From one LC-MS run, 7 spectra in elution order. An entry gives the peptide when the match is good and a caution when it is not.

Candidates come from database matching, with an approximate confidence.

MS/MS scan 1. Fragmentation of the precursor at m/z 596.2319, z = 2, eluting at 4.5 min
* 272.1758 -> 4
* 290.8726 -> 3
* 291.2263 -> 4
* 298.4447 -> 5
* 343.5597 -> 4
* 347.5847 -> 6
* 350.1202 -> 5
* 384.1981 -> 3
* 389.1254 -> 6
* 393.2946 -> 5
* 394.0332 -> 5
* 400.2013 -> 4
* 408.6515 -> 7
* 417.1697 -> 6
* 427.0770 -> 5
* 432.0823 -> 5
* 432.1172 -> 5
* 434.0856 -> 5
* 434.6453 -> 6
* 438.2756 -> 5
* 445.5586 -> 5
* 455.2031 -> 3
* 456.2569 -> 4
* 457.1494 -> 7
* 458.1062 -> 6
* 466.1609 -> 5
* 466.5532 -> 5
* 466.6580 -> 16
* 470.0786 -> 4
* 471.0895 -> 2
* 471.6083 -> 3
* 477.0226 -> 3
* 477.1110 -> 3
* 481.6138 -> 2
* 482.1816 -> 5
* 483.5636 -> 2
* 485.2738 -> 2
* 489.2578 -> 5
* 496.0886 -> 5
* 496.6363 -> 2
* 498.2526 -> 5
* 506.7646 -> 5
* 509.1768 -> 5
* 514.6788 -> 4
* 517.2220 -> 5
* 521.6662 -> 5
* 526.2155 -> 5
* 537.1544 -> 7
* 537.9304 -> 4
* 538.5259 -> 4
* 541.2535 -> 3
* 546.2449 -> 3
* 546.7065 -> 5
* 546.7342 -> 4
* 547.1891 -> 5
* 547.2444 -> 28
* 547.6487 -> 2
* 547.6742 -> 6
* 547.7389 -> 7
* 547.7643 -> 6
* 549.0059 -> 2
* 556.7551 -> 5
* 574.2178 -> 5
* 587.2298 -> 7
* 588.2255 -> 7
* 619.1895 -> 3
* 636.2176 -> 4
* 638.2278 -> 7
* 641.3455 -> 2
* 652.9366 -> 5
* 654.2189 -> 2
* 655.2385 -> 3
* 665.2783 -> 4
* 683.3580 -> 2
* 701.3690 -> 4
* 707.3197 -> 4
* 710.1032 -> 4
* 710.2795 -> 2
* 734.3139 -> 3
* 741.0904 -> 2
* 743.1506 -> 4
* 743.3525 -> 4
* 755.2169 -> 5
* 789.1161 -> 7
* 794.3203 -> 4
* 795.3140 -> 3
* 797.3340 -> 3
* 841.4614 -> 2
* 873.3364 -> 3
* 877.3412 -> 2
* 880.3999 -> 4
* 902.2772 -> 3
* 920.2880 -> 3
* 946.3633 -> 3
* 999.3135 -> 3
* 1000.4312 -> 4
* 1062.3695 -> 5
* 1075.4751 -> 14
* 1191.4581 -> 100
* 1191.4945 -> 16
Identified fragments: 1191.4581 [prec]; 547.2444 [prec-H3PO4^2]; 587.2298 [prec-H2O^2]; 638.2278 [b(6)-H3PO4]; 509.1768 [b(9)^2]; 482.1816 [b(4)]; 272.1758 [y(2)]; 456.2569 [y(4)]; 902.2772 [b(8)-H2O]; 920.2880 [b(8)]; 999.3135 [b(9)-H2O]; 384.1981 [b(4)-H3PO4]; 683.3580 [y(7)-H3PO4]; 710.2795 [y(6)]
Proposed sequence: S[+79.9663]RSASS[+79.9663]PSPR (50%); SRS[+79.9663]ASS[+79.9663]PSPR (20%); S[+79.9663]RSAS[+79.9663]SPSPR (10%)

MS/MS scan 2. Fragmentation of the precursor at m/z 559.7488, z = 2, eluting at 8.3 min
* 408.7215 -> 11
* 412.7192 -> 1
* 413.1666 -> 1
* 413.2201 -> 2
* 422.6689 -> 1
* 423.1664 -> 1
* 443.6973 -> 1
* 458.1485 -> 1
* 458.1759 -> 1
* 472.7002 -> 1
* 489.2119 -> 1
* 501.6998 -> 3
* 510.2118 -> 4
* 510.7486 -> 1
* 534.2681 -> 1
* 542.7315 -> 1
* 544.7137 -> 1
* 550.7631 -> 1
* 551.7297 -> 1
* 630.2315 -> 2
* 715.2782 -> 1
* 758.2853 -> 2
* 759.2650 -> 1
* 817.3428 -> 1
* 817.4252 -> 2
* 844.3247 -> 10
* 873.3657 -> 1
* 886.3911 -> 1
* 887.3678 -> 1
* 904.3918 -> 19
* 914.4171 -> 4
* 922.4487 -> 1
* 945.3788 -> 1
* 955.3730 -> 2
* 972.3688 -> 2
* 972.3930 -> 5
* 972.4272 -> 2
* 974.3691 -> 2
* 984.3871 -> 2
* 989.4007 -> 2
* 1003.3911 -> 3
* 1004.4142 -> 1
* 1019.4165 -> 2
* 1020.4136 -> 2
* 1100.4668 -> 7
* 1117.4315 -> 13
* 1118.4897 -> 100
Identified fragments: 1118.4897 [prec]; 904.3918 [y(6)]; 844.3247 [b(6)]; 972.3930 [b(7)]; 510.2118 [y(7)^2]; 501.6998 [y(7)-NH3^2]; 630.2315 [int Y[+79.9663]RTE]; 1020.4136 [y(7) M+1]; 1019.4165 [y(7)]; 886.3911 [y(6)-H2O]; 887.3678 [y(6)-NH3]; 423.1664 [b(6)^2 M+1]; 422.6689 [b(6)^2]; 715.2782 [b(5)]; 443.6973 [y(6)-H2O^2]
Proposed sequence: VDY[+79.9663]RTEQK (98%)
Explained intensity: 68%; From protein: Pre-mRNA-splicing factor ATP-dependent RNA helicase PRP16 (DHX38, Q92620); Order taken from the database: Y3-T5

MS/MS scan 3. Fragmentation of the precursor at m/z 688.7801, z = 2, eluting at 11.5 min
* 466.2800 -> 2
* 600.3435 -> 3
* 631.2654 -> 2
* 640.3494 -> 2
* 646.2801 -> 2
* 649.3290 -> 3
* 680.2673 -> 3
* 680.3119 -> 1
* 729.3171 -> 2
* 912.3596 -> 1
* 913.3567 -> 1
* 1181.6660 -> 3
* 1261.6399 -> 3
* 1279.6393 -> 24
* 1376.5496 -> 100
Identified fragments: 1376.5496 [prec]; 680.2673 [prec-NH3^2]; 729.3171 [b(6)]; 631.2654 [y(9)^2]
Proposed sequence: DRDVQDETY[+79.9663]R (45%); DRDVQDET[+79.9663]YR (15%)

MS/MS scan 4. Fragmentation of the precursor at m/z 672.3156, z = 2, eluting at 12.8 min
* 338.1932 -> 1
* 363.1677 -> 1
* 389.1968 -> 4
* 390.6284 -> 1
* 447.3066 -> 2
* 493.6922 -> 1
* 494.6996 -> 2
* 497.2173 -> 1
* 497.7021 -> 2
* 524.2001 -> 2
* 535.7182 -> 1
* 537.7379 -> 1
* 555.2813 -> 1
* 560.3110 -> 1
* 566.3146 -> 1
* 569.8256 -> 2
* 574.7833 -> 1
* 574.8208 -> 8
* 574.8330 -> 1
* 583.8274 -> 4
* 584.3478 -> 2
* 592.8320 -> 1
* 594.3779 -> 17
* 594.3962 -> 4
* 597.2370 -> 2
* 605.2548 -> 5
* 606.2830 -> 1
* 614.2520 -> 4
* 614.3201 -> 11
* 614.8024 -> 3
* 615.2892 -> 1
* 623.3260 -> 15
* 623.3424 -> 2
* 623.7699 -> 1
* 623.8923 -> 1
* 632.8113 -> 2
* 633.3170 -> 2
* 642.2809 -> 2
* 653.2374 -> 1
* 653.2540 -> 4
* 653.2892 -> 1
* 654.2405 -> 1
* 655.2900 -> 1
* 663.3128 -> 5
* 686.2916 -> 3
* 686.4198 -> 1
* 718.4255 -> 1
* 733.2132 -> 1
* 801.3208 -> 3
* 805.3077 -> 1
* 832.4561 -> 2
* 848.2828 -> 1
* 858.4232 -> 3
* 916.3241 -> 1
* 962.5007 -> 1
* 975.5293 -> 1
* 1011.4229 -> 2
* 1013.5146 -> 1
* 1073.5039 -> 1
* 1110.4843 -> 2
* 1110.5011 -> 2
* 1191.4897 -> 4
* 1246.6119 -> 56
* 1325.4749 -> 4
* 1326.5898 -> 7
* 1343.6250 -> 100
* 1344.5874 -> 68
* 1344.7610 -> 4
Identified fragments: 1343.6250 [prec]; 623.3260 [prec-H3PO4^2]; 663.3128 [prec-H2O^2]; 1110.4843 [b(10)]; 1011.4229 [b(9)]; 832.4561 [y(8)]; 642.2809 [b(6)-H3PO4]; 497.7021 [b(9)-NH3^2]; 390.6284 [b(7)-NH3^2]
Proposed sequence: KS[+79.9663]SENNGTLVSK (45%); KSS[+79.9663]ENNGTLVSK (45%)
From protein: Lysine-specific demethylase 3A (KDM3A, Q9Y4C1)

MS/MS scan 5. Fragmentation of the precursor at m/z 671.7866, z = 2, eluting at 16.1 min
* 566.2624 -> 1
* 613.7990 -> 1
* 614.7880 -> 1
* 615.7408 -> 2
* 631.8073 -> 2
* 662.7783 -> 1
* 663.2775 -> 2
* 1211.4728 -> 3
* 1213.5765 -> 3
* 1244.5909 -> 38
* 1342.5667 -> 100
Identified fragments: 1342.5667 [prec]; 1211.4728 [b(10)]; 663.2775 [prec-NH3^2]; 662.7783 [prec-H2O^2]
Proposed sequence: RS[+79.9663]SEEREAGEI (30%); RSS[+79.9663]EEREAGEI (30%)

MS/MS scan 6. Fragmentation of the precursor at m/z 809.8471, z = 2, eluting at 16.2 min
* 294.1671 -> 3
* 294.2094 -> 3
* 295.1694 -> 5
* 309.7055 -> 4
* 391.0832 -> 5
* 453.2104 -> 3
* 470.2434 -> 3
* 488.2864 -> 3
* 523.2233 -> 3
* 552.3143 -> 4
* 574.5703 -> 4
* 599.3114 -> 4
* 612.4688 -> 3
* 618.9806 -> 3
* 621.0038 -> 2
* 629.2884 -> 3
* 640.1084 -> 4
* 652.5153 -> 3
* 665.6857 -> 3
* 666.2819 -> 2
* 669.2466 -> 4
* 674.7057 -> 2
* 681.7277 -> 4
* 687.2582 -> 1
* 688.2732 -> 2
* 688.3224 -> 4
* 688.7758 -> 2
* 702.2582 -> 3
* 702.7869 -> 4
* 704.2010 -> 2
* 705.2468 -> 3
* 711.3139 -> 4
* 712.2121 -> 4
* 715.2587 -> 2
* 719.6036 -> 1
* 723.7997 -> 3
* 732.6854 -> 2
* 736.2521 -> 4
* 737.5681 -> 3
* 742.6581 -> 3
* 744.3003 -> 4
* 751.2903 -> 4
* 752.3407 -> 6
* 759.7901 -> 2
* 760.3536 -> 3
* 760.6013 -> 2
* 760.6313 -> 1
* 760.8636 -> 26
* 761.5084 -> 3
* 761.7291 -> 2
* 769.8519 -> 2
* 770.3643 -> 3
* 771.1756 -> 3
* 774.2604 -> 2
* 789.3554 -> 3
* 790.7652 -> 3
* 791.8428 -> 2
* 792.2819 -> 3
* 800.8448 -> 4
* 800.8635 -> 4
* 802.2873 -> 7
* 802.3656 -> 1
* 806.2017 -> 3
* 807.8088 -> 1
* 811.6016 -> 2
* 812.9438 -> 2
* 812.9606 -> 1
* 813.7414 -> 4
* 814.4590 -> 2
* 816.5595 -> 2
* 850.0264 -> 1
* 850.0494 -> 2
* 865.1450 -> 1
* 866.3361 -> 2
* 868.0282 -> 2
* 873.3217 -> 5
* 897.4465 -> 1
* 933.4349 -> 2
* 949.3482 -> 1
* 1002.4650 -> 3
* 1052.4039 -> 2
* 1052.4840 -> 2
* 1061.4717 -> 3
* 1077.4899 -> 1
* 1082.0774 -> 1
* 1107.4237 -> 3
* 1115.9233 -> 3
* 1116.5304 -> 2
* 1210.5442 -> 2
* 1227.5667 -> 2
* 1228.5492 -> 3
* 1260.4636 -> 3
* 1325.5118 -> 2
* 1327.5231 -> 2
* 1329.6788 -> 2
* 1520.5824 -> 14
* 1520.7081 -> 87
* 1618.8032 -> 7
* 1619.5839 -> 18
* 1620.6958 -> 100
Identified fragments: 760.8636 [prec-H3PO4^2]; 873.3217 [b(7)]; 599.3114 [y(5)-H2O]; 800.8448 [prec-H2O^2]; 669.2466 [b(5)-H2O]; 294.1671 [b(2)]; 488.2864 [y(4)]; 1260.4636 [b(10)]; 1061.4717 [y(9)]; 1325.5118 [y(11)]; 687.2582 [b(5)]
Proposed sequence: HRPS[+79.9663]EADEEELAR (90%)
Explained intensity: 11%; From protein: AP-3 complex subunit delta-1 (AP3D1, O14617); Order taken from the database: H1-R2, P3-S4, A6-D7, L11-R13

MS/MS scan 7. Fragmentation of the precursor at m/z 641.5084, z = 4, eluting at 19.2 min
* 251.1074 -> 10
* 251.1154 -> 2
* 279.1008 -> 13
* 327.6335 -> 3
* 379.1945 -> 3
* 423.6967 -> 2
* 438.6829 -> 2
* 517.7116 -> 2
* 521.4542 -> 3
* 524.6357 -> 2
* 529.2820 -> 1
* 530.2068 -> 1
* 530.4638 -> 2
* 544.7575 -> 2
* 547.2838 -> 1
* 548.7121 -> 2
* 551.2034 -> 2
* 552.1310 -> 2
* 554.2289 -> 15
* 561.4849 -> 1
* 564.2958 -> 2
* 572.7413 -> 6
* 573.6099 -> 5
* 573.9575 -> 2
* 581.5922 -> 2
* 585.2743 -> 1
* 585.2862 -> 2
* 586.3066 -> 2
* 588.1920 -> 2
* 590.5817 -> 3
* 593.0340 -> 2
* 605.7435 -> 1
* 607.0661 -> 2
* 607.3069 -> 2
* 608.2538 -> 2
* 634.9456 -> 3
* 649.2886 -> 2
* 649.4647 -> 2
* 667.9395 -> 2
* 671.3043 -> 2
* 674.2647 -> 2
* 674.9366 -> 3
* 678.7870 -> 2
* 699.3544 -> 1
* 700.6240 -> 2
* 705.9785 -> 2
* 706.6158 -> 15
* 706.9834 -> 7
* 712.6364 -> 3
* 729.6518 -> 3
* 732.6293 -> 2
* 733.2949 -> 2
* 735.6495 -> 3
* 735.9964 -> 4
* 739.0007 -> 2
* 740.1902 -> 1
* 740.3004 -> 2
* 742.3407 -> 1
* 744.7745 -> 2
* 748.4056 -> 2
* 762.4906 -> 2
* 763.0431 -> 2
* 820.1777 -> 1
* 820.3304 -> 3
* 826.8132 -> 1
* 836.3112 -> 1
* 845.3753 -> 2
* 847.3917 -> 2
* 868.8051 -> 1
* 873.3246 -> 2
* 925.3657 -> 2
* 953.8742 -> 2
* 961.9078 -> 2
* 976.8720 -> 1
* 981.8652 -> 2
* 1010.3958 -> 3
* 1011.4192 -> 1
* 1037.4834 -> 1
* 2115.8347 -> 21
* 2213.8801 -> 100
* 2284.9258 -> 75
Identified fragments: 2213.8801 [y(17)]; 2284.9258 [y(18)]; 554.2289 [y(17)^4]; 279.1008 [b(2)]; 251.1074 [a(2)]; 572.7413 [y(9)^2]; 1010.3958 [y(15)^2]; 551.2034 [y(12)^3]; 744.7745 [y(11)^2]; 873.3246 [y(7)]
Proposed sequence: DYAPPPRDYTY[+79.9663]RDY[+79.9663]GHSSSR (65%); DYAPPPRDY[+79.9663]TYRDY[+79.9663]GHSSSR (15%)

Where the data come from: The biological material was derived from Homo sapiens. Sample details: strain: HEK293T; material: cell lysate; extract: TiO2 phosphopeptide enrichment. Protein digestion was performed with trypsin.